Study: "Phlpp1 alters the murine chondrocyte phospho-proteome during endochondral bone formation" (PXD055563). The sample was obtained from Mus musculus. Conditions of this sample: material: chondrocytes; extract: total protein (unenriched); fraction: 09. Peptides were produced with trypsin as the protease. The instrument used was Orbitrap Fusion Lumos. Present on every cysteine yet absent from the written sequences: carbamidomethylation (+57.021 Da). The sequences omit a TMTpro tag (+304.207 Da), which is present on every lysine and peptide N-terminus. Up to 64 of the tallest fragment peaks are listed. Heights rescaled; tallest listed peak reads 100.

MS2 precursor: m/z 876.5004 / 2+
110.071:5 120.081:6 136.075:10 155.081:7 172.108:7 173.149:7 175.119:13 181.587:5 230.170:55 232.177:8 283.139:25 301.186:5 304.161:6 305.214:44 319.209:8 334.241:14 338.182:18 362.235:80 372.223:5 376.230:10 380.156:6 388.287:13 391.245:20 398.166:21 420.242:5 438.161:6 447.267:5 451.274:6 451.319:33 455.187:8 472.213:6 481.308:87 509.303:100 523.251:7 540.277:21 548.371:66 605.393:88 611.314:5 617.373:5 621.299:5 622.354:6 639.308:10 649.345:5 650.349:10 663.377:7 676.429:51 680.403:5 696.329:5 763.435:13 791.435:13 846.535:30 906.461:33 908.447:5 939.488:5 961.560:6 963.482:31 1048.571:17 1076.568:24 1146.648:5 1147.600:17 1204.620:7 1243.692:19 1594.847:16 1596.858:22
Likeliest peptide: GFPGQDGLAGPK
How sure: confident
Alternative assignments: nothing close
PTMs: only the fixed ones
Formula: C67[13C]14H128N16[15N]4O22
Calculated mass: 1750.9863 Da
Precursor mass error: -0.0 ppm
Intensity explained: 70%
Cleavages seen: 11 of 11
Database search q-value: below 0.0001
Protein match: Collagen alpha-1(II) chain (Col2a1, P28481)
Protein's organism: Mus musculus
Order not shown by the fragments: none
Identified fragments: F immonium = 120.081, internal PG = 155.081, internal PGQ = 283.139, tag ion = 305.214, a1 = 334.241, b1 = 362.235, internal PGQD = 398.166, y1 = 451.319, internal PGQDG = 455.187, a2 = 481.308, b2 = 509.303, y2 = 548.371, y3 = 605.393, y10^2 = 622.354, b4 = 663.377, y4 = 676.429, b5 = 791.435, y6 = 846.535, b6 = 906.461, y7 = 961.560, b7 = 963.482, a8 = 1048.571, b8 = 1076.568, y9 = 1146.648, b9 = 1147.600, b10 = 1204.620, y10 = 1243.692